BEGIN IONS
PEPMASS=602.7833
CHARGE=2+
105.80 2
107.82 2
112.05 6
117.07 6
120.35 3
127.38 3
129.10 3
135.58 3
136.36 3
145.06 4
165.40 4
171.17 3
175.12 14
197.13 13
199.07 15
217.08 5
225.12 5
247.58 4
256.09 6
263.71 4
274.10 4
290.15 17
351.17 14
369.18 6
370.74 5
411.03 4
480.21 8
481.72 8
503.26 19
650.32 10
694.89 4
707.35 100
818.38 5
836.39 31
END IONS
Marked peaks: 175.12 y(1), 290.15 y(2), 503.26 y(4), 650.32 y(5), 707.35 y(6), 836.39 y(7), 225.12 b(2), 369.18 b(4), 818.38 y(7)-H2O, 481.72 y(9)-H2O²⁺, 351.17 b(4)-H2O, 480.21 b(5)-H2O, 197.13 a(2), 117.07 internal-GS-CO, 145.06 internal-GS, 199.07 internal-SE-H2O, 217.08 internal-SE, 256.09 internal-GSE-H2O, 274.10 internal-GSE
Likeliest peptide: (pyro)-QIGSEGFNVDR (secure)
PTMs: cyclisation to pyroglutamate on the N-terminus
Precursor mass error: +0.0 ppm
Bond coverage: 7 of 10
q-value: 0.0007
Neutral mass: 1203.552 Da

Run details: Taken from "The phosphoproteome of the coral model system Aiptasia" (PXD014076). The sample material stems from Exaiptasia diaphana. Sample details: material: whole anemones; extract: TiO2 phosphopeptide enrichment after high pH fractionation. Peptides were generated by digestion with trypsin. The software merged each recognised isotope cluster into one peak at charge 1.